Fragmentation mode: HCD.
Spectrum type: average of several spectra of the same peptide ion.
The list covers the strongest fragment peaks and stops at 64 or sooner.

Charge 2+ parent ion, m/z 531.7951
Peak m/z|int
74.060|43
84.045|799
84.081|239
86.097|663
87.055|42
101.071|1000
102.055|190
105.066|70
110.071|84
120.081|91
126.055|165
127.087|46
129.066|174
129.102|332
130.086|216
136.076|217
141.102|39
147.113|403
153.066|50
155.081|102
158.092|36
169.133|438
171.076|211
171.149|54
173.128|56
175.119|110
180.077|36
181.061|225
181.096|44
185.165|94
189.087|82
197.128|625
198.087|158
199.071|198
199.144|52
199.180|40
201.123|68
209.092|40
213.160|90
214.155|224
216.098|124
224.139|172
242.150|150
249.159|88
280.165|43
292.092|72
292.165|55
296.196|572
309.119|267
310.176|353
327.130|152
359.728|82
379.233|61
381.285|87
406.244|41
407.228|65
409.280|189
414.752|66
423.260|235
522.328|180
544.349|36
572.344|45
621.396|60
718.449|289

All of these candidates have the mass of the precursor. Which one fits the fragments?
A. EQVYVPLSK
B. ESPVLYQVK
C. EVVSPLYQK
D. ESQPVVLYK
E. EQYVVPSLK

Option D. Matched b and y ions by option: 1 for A, 1 for B, 1 for C, 7 for D and 1 for E.

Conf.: 0.99
Marked peaks:
imm. E-18 84.05
imm. K-17 84.08
imm. L/I 86.10
imm. Q 101.07
a1 102.06
y1-18 129.10
y1-17 130.09
imm. Y 136.08
y1 147.11
a2 189.09
b2-18 199.07
y2-18 292.17
int. PVV 296.20
y2 310.18
b3-18 327.13
y6^2 359.73
int. PVVL 409.28
y3 423.26
y4 522.33
int. PVVLY 572.34
y5 621.40
y6 718.45